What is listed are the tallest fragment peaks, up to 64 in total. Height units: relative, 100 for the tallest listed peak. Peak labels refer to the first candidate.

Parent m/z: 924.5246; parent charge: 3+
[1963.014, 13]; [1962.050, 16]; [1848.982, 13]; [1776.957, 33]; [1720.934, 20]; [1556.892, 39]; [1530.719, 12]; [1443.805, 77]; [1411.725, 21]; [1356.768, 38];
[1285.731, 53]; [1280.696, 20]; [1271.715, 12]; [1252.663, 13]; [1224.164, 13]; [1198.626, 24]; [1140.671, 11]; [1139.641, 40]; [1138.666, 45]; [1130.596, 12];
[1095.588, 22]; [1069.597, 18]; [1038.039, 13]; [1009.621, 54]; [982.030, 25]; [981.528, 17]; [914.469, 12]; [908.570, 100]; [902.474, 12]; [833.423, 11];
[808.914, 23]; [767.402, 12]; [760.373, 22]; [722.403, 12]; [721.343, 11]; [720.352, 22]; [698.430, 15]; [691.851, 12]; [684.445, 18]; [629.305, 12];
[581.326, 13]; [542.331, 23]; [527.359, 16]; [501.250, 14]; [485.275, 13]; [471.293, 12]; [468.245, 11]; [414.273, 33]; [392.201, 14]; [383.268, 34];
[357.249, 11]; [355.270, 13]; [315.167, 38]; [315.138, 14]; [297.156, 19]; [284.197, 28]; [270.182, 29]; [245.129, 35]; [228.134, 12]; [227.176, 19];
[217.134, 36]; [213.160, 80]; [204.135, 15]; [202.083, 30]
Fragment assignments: none
Interpretation: unknown

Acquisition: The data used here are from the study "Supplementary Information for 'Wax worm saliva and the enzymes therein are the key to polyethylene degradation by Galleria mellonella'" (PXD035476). The sample under study is from Galleria mellonella. The study asks whether wax worm (Galleria mellonella larva) saliva and its enzymes oxidize and depolymerize polyethylene. Saliva proteins were profiled by shotgun proteomics, and fractions from size exclusion and ion exchange chromatography were analysed to narrow down candidate oxidases. Sample conditions: material: saliva; time: larva; medium: beeswax. The protease here was trypsin. For these measurements the instrument was Q Exactive HF.